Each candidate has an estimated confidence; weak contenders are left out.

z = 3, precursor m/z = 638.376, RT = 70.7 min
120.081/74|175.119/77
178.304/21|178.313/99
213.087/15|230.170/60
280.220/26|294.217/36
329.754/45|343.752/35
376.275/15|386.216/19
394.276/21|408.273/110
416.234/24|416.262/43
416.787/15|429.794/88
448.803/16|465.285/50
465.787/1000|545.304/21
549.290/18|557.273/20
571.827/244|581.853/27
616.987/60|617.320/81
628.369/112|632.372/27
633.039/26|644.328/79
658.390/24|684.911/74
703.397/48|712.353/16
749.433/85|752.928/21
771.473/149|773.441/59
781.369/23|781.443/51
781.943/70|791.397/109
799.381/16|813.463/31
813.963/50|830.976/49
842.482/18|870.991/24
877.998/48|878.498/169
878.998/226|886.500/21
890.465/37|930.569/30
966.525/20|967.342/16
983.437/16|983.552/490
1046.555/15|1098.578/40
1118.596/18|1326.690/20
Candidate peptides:
  [+229.1629]-K[+229.1629]VEDPDLLEQIR (prob. 0.99)
Modified residues: a TMT 6/10/11-plex tag on the N-terminus and a TMT 6/10/11-plex tag on K1
Explained intensity: 60%
Bond coverage: 11 of 11
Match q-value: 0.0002
Neutral mass: 1912.106 Da
Order taken from the database: none
Ion assignments:
465.79  b4^2
983.55  y8
571.83  b6^2
771.47  y6
628.37  b7^2
408.27  b3^2
749.43  b9^2
175.12  y1
684.91  b8^2
230.17  intact tag
813.96  b10^2 isotope
416.26  y3
1098.58  y9
294.22  b1^2
343.75  b2^2
813.46  b10^2
930.57  b4
632.37  prec-H2O^3
658.39  y5
545.30  y4
886.50  y7
966.53  y8-NH3
1326.69  y11
213.09  int DP

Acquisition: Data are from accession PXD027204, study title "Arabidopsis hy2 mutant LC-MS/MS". Organism: Arabidopsis thaliana. Sample conditions: strain: Col-4; material: seedlings; genotype: wild type; medium: half-strength Murashige and Skoog, 1% sucrose, agar; fraction: 5. Digestion was done with trypsin. The measurements used Orbitrap Fusion Lumos as the mass spectrometer and HCD for fragmentation.